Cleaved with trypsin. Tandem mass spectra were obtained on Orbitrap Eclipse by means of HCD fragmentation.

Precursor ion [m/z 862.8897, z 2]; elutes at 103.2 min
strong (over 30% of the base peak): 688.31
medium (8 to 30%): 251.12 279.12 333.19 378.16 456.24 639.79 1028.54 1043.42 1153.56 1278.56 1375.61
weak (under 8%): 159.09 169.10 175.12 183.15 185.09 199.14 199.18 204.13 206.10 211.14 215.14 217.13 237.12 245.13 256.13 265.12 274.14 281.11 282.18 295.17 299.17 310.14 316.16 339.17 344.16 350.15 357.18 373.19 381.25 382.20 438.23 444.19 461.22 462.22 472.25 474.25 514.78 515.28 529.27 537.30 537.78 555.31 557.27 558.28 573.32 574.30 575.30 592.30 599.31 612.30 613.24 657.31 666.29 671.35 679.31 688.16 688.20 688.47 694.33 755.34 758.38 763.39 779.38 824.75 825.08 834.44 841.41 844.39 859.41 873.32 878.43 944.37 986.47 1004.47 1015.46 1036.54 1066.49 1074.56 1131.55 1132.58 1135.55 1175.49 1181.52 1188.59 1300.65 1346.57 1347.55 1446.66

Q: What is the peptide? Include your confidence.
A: MFAPPDTSDMEAVWK (confidence 0.99)

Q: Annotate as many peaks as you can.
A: 159.09 is imm(W), 169.10 is internal AP, 251.12 is a2, 279.12 is b2, 316.16 is y2-NH3, 333.19 is y2, 350.15 is b3, 639.79 is y11 2+, 679.31 is y12-H2O 2+, 688.31 is y12 2+, 944.37 is b9-H2O, 1066.49 is y9, 1181.52 is y10, 1278.56 is y11, 1375.61 is y12, 1446.66 is y13